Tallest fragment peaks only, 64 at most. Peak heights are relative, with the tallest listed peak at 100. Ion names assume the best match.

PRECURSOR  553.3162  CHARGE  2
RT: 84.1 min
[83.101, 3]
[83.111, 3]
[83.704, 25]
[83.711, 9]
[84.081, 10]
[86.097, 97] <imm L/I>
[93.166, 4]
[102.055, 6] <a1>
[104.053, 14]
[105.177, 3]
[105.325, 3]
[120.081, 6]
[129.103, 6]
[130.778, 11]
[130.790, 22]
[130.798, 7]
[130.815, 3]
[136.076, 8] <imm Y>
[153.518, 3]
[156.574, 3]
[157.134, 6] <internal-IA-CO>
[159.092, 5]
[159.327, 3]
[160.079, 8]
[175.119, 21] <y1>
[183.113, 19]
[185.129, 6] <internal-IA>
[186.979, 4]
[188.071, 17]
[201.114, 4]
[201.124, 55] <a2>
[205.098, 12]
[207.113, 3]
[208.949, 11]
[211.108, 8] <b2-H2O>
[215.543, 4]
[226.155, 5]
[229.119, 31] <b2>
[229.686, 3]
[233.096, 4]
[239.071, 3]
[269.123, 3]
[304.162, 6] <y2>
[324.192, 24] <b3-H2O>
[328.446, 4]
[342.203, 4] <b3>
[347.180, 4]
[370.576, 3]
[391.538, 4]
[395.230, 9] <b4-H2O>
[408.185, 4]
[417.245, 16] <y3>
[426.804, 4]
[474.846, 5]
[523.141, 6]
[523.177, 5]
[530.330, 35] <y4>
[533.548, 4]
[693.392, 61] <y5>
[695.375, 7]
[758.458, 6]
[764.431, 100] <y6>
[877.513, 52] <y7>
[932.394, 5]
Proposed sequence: EVIAYILER (99%)
Modified residues: none; Calculated mass: 1104.6179 Da; Explained intensity: 64%; Bond coverage: 7 of 8; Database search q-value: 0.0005; Protein's organism: Homo sapiens; Residues the ladder does not order: E1-V2

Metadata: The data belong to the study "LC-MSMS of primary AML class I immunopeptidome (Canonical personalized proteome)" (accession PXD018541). The biological source of the sample is Homo sapiens. These are peptides measured without any protease digest. The instrument in this experiment was Q Exactive HF.